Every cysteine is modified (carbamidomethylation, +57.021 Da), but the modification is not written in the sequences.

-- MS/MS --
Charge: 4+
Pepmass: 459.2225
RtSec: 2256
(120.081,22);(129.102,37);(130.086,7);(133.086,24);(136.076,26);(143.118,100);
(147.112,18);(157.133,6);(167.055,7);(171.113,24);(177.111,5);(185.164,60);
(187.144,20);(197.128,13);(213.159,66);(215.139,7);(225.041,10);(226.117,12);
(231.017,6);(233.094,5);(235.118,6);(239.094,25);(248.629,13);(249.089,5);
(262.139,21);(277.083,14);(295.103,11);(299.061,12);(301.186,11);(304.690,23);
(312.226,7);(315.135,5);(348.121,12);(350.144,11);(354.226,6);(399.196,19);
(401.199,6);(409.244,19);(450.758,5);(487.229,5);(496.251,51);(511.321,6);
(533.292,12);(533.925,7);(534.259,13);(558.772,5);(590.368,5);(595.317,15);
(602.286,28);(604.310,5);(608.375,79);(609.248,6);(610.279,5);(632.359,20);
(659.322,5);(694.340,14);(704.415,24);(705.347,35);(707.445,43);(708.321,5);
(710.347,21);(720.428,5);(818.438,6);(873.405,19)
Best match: GLM[Oxidation]EAISDKYDVPHDK, very high, 99%
PTMs: oxidation on M3 | Theoretical neutral mass: 1832.8615 Da | Mass error: -0.3 ppm | Share of listed intensity explained: 39% | Backbone bonds with an ion: 11 of 15 | Protein match: Grainyhead-like protein 1 homolog (GRHL1, Q9NZI5) | Residues: 555-570 | Taxon: Homo sapiens | Order not fixed by the main ion series: G1-L2, M3-E4, A5-I6, D8-K9
Peak identities:
- 147.112: y1
- 262.139: y2
- 399.196: y3
- 496.251: y4
- 248.629: y4++
- 595.317: y5
- 710.347: y6
- 873.405: y7
- 558.772: y9++
- 602.286: y10++
- 694.340: y12++
- 171.113: b2
- 129.102: y1-H2O
- 130.086: y1-NH3
- 143.118: a2
- 348.121: int(M[Oxidation]EA)
- 350.144: int(PHD)
- 401.199: int(EAIS)
- 136.076: imm. Y

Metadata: The sample derives from Homo sapiens. The digestion used trypsin. The peptide ions were fragmented by HCD.